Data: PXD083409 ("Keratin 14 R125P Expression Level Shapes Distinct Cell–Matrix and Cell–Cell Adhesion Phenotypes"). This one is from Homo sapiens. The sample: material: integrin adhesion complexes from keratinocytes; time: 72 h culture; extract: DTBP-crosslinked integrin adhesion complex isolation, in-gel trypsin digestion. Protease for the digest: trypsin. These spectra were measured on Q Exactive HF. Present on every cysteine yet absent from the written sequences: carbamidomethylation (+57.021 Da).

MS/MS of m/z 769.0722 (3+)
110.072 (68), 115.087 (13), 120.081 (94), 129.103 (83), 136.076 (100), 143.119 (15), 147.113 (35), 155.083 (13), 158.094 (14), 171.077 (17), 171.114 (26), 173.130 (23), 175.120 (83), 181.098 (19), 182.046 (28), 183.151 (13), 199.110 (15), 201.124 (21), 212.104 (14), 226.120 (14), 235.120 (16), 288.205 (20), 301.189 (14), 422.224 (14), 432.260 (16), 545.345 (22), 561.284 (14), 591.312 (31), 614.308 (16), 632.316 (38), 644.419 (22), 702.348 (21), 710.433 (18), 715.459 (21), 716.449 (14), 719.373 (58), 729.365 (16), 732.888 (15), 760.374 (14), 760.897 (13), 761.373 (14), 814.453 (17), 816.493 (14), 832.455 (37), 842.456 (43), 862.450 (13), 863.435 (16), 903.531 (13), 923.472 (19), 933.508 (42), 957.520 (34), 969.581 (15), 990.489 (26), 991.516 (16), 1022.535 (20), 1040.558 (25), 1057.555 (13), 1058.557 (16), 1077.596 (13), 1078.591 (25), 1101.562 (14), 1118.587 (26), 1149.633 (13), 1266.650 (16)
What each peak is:
* 175.120 = y1 +R
* 591.312 = y5
* 719.373 = y6 +Q
* 832.455 = y7 +I
* 933.508 = y8 +T
* 1118.587 = y10 +GQ
* 199.110 = b2 +PT
* 561.284 = b5 +QPH
* 632.316 = b6 +A
* 729.365 = b7 +P
* 842.456 = b8 +I
* 1040.558 = b10 +PT
* 158.094 = y1-NH3
* 702.348 = y6-NH3
* 814.453 = y7-H2O
* 1101.562 = y10-NH3
* 181.098 = b2-H2O
* 614.308 = b6-H2O
* 1022.535 = b10-H2O
* 171.114 = a2
* 173.130 = TV-CO internal
* 201.124 = TV internal
* 226.120 = QP internal
* 235.120 = PH internal
* 110.072 = imm. H
* 120.081 = imm. F
Possible sequences:
1. PTQPHAPIPTFGQTIQTTVDR	firm
Mods: none; Monoisotopic mass: 2304.1862 Da; Precursor mass error: +3.7 ppm; Matched intensity: 50%; Backbone bonds with an ion: 12 of 20; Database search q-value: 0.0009; Protein match: Laminin subunit alpha-3 (LAMA3, Q16787); Position in protein: 2612-2632; Species: Homo sapiens; Measured neutral mass: 2304.195 Da; Order not shown by the fragments: P1-T2, Q3-H5, P9-T10, G12-Q13, T17-D20